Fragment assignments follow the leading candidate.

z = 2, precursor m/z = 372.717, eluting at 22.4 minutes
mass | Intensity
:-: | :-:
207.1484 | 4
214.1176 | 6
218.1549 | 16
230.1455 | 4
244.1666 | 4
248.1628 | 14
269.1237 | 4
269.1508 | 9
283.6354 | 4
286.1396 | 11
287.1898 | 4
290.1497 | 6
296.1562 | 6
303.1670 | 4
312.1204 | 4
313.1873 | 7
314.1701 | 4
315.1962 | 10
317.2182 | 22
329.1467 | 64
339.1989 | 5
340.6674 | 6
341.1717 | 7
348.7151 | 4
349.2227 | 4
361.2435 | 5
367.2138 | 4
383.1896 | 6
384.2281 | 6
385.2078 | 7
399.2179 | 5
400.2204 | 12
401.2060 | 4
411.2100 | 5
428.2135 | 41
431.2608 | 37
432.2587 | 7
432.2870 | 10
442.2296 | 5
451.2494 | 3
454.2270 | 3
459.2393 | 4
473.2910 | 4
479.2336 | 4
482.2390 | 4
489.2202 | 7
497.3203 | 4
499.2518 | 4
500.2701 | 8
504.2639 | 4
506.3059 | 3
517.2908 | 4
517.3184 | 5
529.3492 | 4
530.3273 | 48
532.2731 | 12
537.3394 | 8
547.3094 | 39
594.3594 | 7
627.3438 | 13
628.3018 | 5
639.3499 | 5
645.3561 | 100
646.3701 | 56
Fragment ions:
645.3561,y(6)
329.1467,DVN internal
530.3273,y(5)
428.2135,b(4)
431.2608,y(4)
317.2182,y(3)
627.3438,y(6)-H2O
400.2204,a(4)
313.1873,VNV internal
314.1701,b(3)
Best hit: VDVNVAK (prob. 0.90)
Formula: C32H57N9O11 | Theoretical neutral mass: 743.4178 Da | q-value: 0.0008 | Measured neutral mass: 743.419 Da | Stretches of unproven order: V5-K7

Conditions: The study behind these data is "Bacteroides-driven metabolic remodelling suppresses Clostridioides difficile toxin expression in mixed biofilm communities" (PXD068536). The sample was prepared from Phocaeicola dorei CL02T00C15. Conditions of this sample: strain: CL02T00C15; medium: SAB+ broth. Proteolytic enzyme: trypsin. What were the spectra measured on? timsTOF Pro.